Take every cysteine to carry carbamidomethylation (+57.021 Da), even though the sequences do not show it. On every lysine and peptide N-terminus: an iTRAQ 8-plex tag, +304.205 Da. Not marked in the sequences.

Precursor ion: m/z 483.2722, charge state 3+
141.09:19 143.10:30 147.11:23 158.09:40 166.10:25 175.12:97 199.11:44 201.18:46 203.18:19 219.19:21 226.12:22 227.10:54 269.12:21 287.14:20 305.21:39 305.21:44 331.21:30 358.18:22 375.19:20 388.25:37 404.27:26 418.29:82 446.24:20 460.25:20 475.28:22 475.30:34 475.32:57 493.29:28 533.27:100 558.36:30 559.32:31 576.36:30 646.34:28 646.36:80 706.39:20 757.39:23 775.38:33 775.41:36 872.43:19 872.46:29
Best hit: LGTPELSAAER (confidence 99%)
Mods: only the fixed ones
Chemical formula: C55[13C]7H106N17[15N]O21
Matched intensity: 58%
Bonds covered: 9 of 10
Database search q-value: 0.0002
Source protein: Acetyl-CoA carboxylase 1 (ACACA, A0ABI8ACI9)
Residues: 2190-2200
Organism: Felis catus
Residues the ladder does not order: A9-E10
Fragment matches:
| m/z | ion |
|---|---|
| 158.09 | y1-NH3 |
| 175.12 | y1 |
| 199.11 | int(TP) |
| 227.10 | int(PE) |
| 287.14 | y2-NH3 |
| 305.21 | whole tag |
| 358.18 | y3-NH3 |
| 375.19 | y3 |
| 418.29 | b1 |
| 446.24 | y4 |
| 475.32 | b2 |
| 533.27 | y5 |
| 558.36 | b3-H2O |
| 576.36 | b3 |
| 646.36 | y6 |
| 757.39 | y7-H2O |
| 775.38 | y7 |
| 872.46 | y8 |

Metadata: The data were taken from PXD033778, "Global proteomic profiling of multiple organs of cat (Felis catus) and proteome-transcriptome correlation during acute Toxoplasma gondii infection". The sample originates from Felis catus. The sample: time: 7 days post-infection. The proteins underwent trypsin digestion. Tandem mass spectra were obtained on TripleTOF 5600.